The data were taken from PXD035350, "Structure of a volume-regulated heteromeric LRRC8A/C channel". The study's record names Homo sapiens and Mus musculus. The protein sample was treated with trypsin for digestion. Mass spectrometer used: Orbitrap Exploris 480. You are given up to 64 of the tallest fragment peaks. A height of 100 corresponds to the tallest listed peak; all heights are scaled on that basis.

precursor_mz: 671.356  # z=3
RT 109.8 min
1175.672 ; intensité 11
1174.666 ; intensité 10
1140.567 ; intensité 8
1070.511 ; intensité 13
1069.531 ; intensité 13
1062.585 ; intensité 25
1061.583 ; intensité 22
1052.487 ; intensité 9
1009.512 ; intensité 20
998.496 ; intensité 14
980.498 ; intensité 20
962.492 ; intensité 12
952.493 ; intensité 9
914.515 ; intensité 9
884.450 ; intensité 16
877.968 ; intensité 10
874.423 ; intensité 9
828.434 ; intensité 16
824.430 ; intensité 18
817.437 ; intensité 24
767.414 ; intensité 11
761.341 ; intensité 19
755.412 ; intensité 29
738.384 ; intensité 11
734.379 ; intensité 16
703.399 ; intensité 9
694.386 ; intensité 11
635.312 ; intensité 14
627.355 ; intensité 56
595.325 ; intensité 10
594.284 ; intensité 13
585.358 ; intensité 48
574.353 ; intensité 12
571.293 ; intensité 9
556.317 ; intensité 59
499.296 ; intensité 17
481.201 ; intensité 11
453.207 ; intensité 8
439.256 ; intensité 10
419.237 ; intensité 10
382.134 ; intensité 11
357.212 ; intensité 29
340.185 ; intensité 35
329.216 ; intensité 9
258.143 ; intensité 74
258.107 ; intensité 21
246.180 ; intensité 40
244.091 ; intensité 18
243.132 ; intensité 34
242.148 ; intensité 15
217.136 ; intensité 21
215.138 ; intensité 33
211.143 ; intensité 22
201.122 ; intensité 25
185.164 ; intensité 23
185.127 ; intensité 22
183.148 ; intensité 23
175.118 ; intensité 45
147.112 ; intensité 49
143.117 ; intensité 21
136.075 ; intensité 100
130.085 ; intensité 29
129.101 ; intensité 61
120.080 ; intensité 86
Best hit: MLQAQFSLLYNESLQVK (0.90)
Monoisotopic mass: 2011.0448 Da; Explained intensity: 33%; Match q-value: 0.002; Order taken from the database: M1-L9, S13-Q15
Marked peaks:
136.075 immonium Y
120.080 immonium F
129.101 y1-H2O
147.112 y1
246.180 y2
357.212 y3-NH3
130.085 y1-NH3
817.437 y7
217.136 a2
980.498 y8
574.353 y5
962.492 y8-H2O
595.325 y10-NH3^2
703.399 y6